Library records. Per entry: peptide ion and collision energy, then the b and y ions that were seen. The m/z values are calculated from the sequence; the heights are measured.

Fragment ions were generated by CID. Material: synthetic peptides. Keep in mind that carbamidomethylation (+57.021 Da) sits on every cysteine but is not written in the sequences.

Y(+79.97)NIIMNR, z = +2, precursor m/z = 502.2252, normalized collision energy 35
175.119 13 y1
289.162 34 y2
358.080 26 b2
380.710 1 y6²⁺
420.202 98 y3
471.164 92 b3
533.286 100 y4
584.248 50 b4
646.370 28 y5
715.288 21 b5
760.413 2 y6
829.331 8 b6

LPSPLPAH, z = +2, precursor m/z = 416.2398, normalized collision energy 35
156.077 7 y1
211.144 25 b2
219.129 2 y4²⁺
267.655 11 y5²⁺
298.176 18 b3
311.171 33 y6²⁺
324.167 17 y3
359.698 100 y7²⁺
395.229 5 b4
437.251 7 y4
508.313 6 b5
534.303 32 y5
605.366 2 b6
621.336 41 y6
676.403 9 b7
718.388 5 y7

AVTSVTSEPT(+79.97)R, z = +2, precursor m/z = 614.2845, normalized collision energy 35
175.119 2 y1
272.160 5 b3
356.133 6 y2
359.193 6 b4
435.192 1 y7²⁺
453.186 36 y3
458.261 23 b5
478.708 1 y8²⁺
529.232 44 y9²⁺
559.309 14 b6
578.766 7 y10²⁺
582.228 36 y4
646.341 5 b7
669.260 28 y5
770.308 100 y6
775.383 18 b8
869.376 12 y7
956.408 10 y8
1053.450 2 b10
1057.456 12 y9

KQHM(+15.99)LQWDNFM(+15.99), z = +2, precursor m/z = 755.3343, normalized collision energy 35
313.122 20 y2
394.220 10 b3
427.165 15 y3
541.255 12 b4
542.192 17 y4
599.277 20 b9²⁺
627.258 7 y9²⁺
654.339 27 b5
672.811 100 b10²⁺
691.287 29 y10²⁺
728.271 46 y5
782.398 34 b6
856.329 17 y6
968.477 32 b7
969.413 20 y7
1083.504 39 b8
1116.449 10 y8
1197.547 20 b9
1253.508 12 y9
1344.615 10 b10

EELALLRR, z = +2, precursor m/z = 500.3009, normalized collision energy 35
175.119 20 y1
259.092 9 b2
279.198 4 y4²⁺
314.716 9 y5²⁺
331.220 4 y2
371.258 100 y6²⁺
372.177 28 b3
435.780 67 y7²⁺
443.214 5 b4
444.304 9 y3
556.298 3 b5
557.388 9 y4
628.425 8 y5
669.382 1 b6
741.509 3 y6
825.483 28 b7
870.552 2 y7

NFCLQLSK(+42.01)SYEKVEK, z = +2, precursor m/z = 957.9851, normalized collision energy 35
276.155 2 y2
375.224 11 y3
422.149 22 b3
441.732 2 y7²⁺
503.319 16 y4
517.260 1 b8²⁺
526.785 1 y8²⁺
535.233 10 b4
626.843 2 y10²⁺
632.361 9 y5
642.308 1 b10²⁺
663.292 11 b5
690.872 4 y11²⁺
747.414 9 y12²⁺
776.376 17 b6
795.425 15 y6
820.411 3 b13²⁺
827.429 54 y13²⁺
863.408 5 b7
882.457 56 y7
884.932 7 b14²⁺
900.964 13 y14²⁺
1033.514 6 b8
1052.562 31 y8
1120.546 6 b9
1139.594 100 y9
1252.678 67 y10
1283.609 1 b10
1380.737 37 y11
1412.651 13 b11
1493.821 24 y12
1540.746 4 b12
1639.815 23 b13
1653.852 9 y13
1768.857 15 b14

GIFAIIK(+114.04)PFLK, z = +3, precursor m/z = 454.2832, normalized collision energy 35
171.113 8 b2
252.663 2 y4²⁺
318.181 2 b3
373.732 10 y5²⁺
389.218 3 b4
429.266 9 b7²⁺
430.274 9 y6²⁺
486.816 7 y7²⁺
502.302 3 b5
504.318 17 y4
522.334 11 y8²⁺
595.868 100 y9²⁺
615.386 3 b6
746.456 2 y5
859.540 1 y6

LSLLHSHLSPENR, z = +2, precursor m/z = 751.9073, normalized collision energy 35
289.162 24 y2
314.207 5 b3
326.195 2 b6²⁺
358.190 2 y6²⁺
418.204 2 y3
426.720 4 y7²⁺
427.292 3 b4
451.266 6 b8²⁺
470.236 4 y8²⁺
494.782 3 b9²⁺
515.257 56 y4
538.765 39 y9²⁺
543.309 2 b10²⁺
564.350 25 b5
595.307 16 y10²⁺
602.289 82 y5
607.830 3 b11²⁺
651.382 39 b6
664.852 3 b12²⁺
695.365 8 y12²⁺
715.373 53 y6
788.441 19 b7
852.432 60 y7
901.525 48 b8
939.464 100 y8
988.557 33 b9
1076.523 55 y9
1189.607 7 y10
1214.653 25 b11
1328.696 7 b12

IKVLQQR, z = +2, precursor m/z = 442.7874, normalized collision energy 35
175.119 3 y1
242.186 20 b2
303.178 4 y2
341.255 12 b3
386.245 43 y6²⁺
431.236 12 y3
454.339 2 b4
544.320 39 y4
582.397 1 b5
643.389 100 y5
710.456 2 b6
771.484 2 y6

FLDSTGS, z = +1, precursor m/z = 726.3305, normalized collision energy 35
261.160 14 b2
264.119 7 y3
351.151 7 y4
376.187 40 b3
463.219 31 b4
466.178 23 y5
564.266 100 b5
579.262 65 y6
621.288 89 b6

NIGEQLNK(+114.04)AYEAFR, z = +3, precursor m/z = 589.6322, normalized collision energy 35
228.134 4 b2
393.224 2 y3
499.756 1 y7²⁺
506.265 1 b8²⁺
522.267 4 y4
542.257 2 b5
556.778 2 y8²⁺
623.315 1 b10²⁺
655.341 1 b6
677.349 2 y10²⁺
685.330 6 y5
687.836 1 b11²⁺
741.870 1 y11²⁺
756.367 3 y6
770.381 100 y12²⁺

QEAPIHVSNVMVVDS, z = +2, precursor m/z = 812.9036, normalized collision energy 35
258.108 3 b2
320.145 9 y3
329.146 6 b3
419.214 7 y4
426.198 5 b4
538.280 14 b10²⁺
539.282 26 b5
543.766 2 y10²⁺
550.254 18 y5
600.308 1 y11²⁺
603.800 37 b11²⁺
648.834 4 y12²⁺
649.323 5 y6
653.335 100 b12²⁺
676.341 5 b6
684.353 5 y13²⁺
702.869 91 b13²⁺
748.874 5 y14²⁺
760.382 55 b14²⁺
763.365 4 y7
775.410 17 b7
850.398 6 y8
862.442 4 b8
949.466 4 y9
976.485 6 b9
1075.553 44 b10
1086.525 7 y10
1206.594 27 b11
1296.662 12 y12
1305.662 39 b12
1367.699 7 y13
1404.730 2 b13

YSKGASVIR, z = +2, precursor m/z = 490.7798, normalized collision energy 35
175.119 3 y1
251.103 3 b2
288.203 2 y2
365.732 59 y7²⁺
379.198 4 b3
387.271 2 y3
409.248 20 y8²⁺
436.219 3 b4
474.303 11 y4
507.256 3 b5
545.341 10 y5
602.362 100 y6
693.357 2 b7
730.457 13 y7
806.441 2 b8
817.489 4 y8

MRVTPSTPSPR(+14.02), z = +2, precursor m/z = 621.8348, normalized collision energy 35
189.135 13 y1
286.187 7 y2
288.149 65 b2
329.680 6 y6²⁺
336.679 11 b6²⁺
373.219 2 y3
378.206 5 y7²⁺
387.217 9 b3
428.730 4 y8²⁺
470.272 32 y4
478.264 5 y9²⁺
479.245 3 b9²⁺
488.265 21 b4
527.771 12 b10²⁺
556.315 26 y10²⁺
571.320 16 y5
585.318 22 b5
658.352 9 y6
672.350 8 b6
755.405 100 y7
773.397 32 b7
856.452 41 y8
955.521 62 y9
957.482 49 b9
1054.535 20 b10